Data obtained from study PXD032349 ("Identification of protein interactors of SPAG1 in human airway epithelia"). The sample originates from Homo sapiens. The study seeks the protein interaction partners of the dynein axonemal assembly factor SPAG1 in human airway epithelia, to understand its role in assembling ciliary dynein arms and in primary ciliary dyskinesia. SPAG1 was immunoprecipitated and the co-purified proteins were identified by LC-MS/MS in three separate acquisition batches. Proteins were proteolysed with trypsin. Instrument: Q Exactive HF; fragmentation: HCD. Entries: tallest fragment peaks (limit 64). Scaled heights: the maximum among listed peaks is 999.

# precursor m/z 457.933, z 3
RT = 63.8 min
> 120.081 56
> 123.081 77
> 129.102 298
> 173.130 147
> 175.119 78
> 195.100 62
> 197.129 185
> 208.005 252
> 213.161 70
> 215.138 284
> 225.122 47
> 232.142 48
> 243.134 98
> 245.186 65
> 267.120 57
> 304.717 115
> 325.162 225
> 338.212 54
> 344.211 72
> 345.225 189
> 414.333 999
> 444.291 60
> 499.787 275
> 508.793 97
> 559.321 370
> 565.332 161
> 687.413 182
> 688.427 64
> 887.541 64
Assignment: ELIESIKDVIGR, probability 99%
Calculated monoisotopic mass: 1370.7769 Da | Cleavages seen: 9 of 11 | Residues the ladder does not order: E1-L2, S5-I6
Ions assigned:
| m/z | ion |
|---|---|
| 175.119 | y1 |
| 213.161 | VI internal |
| 215.138 | a2 |
| 225.122 | b2-H2O |
| 232.142 | y2 |
| 243.134 | b2 |
| 338.212 | b3-H2O |
| 344.211 | y6++ |
| 345.225 | y3 |
| 444.291 | y4 |
| 499.787 | y9-H2O++ |
| 508.793 | y9++ |
| 559.321 | y5 |
| 565.332 | y10++ |
| 687.413 | y6 |
| 887.541 | y8 |